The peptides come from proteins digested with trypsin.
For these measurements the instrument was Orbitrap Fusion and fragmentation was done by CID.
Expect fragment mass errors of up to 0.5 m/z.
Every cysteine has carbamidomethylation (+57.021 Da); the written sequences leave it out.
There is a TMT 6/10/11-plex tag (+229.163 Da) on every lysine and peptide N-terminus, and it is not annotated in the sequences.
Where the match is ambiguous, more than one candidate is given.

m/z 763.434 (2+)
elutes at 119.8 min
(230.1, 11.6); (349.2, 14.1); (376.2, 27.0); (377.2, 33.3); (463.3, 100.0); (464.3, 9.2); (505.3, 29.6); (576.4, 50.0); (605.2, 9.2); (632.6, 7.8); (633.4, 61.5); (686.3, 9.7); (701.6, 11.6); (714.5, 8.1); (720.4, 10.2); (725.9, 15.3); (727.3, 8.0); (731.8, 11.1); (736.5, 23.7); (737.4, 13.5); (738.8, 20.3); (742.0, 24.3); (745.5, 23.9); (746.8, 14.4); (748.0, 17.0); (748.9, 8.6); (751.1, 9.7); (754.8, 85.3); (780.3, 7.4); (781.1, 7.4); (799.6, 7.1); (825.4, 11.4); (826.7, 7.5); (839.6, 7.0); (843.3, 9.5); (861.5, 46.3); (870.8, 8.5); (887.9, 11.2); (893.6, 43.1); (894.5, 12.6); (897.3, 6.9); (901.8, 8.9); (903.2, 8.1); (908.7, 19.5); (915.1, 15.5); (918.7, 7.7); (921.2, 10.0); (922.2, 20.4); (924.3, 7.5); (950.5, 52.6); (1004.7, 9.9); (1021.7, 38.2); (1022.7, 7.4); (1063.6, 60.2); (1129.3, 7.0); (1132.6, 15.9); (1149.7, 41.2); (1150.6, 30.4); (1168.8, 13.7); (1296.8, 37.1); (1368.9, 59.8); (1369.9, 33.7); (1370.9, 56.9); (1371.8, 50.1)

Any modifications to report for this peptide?
No modifications to list.

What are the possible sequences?
FQQMWISK
P(correct): 99%
Alternatives: -

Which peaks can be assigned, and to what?
y1	376.2
y2	463.3
y3	576.4
y5	893.6
y6	1021.7
y7	1149.7
b1	377.2
b2	505.3
b3	633.4
b5	950.5
b6	1063.6
y4-NH3	745.5
y6-NH3	1004.7
a1	349.2
b7-H2O or y7-NH3	1132.6
precursor-H2O(2+)	754.8
y2 13C	464.3
y5 13C	894.5
y6 13C	1022.7

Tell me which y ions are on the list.
y1, y2, y3, y5, y6 and y7.

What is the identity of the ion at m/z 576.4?
m/z 576.4 is assigned as y3, that is, the last 3 residues (ISK), charge 1+.

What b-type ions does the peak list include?
b1, b2, b3, b5 and b6.

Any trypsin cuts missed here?
No missed cleavages.